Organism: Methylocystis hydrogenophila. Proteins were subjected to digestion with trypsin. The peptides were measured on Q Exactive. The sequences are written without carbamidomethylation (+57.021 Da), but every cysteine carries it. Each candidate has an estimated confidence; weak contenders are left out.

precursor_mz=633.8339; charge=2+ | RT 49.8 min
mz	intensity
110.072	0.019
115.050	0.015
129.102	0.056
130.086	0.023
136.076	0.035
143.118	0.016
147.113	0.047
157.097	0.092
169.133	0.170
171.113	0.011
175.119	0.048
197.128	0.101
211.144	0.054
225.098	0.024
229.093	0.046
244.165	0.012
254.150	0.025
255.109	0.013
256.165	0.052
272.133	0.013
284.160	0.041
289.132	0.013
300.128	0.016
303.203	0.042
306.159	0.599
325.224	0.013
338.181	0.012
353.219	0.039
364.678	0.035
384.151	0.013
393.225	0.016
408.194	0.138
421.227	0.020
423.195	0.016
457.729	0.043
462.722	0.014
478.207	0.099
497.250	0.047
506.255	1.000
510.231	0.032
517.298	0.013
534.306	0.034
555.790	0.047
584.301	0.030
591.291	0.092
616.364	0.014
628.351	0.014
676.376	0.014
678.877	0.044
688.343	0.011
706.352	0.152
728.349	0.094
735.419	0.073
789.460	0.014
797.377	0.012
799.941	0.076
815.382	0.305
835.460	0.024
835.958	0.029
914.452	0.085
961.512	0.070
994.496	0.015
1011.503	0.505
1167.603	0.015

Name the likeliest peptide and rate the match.
VGVPVSHLGDMR
Probability: 0.99

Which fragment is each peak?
[(110.072, "immonium H"), (129.102, "a2"), (143.118, "int(LG-CO)"), (157.097, "b2"), (169.133, "int(VP-CO)"), (171.113, "int(LG)"), (175.119, "y1"), (197.128, "int(VP)"), (225.098, "int(SH)"), (254.150, "int(GVP)"), (256.165, "b3"), (284.160, "int(PVS)"), (289.132, "y2-NH3"), (306.159, "y2"), (325.224, "a4"), (338.181, "int(SHL)"), (353.219, "b4"), (364.678, "y6^2+"), (408.194, "y7^2+"), (423.195, "int(HLGD)"), (457.729, "y8^2+"), (478.207, "y4"), (497.250, "y9-H2O^2+"), (506.255, "y9^2+"), (534.306, "int(PVSHL)"), (555.790, "y10^2+"), (584.301, "y11^2+"), (591.291, "y5"), (676.376, "b7"), (728.349, "y6"), (789.460, "b8"), (797.377, "y7-H2O"), (815.382, "y7"), (914.452, "y8"), (961.512, "b10"), (1011.503, "y9"), (1167.603, "y11")]

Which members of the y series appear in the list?
y1, y2, y4, y5, y6, y7, y8, y9, y10 and y11.

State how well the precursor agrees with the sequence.
Since the calculated m/z is 633.8348, the error works out to -1.4 ppm.